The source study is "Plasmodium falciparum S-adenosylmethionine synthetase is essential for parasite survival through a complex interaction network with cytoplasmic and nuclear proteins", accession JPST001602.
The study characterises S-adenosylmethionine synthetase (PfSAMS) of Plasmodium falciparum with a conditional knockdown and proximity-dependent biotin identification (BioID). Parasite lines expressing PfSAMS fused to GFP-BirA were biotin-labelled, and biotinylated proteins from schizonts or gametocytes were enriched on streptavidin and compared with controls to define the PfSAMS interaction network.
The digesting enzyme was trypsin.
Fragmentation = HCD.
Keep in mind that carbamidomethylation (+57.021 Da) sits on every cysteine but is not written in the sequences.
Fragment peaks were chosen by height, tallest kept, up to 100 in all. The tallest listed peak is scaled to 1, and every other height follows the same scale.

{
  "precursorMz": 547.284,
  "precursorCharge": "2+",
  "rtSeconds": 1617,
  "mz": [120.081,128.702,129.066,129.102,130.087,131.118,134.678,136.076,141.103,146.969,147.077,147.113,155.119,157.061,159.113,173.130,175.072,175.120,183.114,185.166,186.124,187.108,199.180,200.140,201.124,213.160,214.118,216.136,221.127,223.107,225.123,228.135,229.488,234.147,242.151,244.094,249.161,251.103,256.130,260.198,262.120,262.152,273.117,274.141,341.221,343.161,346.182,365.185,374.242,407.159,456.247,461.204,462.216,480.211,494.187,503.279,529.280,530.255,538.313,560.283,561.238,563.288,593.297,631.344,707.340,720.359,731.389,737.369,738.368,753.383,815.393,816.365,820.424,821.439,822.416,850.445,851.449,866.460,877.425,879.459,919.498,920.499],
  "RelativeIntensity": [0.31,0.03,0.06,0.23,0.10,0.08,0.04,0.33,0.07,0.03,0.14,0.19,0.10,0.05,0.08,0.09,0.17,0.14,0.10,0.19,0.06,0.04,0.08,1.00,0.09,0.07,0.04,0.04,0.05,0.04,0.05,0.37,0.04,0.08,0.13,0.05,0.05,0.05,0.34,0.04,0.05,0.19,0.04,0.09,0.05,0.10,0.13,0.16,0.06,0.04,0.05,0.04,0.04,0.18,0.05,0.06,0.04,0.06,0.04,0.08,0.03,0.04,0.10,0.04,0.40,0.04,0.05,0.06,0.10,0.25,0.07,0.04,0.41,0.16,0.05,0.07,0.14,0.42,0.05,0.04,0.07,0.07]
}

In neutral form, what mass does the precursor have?
That works out to 1092.553 Da: (m/z − 1.00728) × 2.

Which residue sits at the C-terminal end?
Residue: lysine (K).

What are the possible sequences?
SSVINLDMSK
Est. probability: 99%
Other contenders: none found

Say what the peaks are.
129.10 y1-H2O
130.09 y1-NH3
147.08 a2
147.11 y1
157.06 b2-H2O
175.07 b2
216.14 y2-H2O
234.15 y2
256.13 b3-H2O
274.14 b3
343.16 internal NLD
365.19 y3
456.25 internal INLD
480.21 y4
593.30 y5
707.34 y6
820.42 y7
919.50 y8
920.50 y8 isotope
Probable second peptide in the scan: NILSYENIK (2+, m/z 547.30): b2 228.14, y2 260.20, b3 341.22, y3 374.24, b6 720.36, y6 753.38, y7 866.46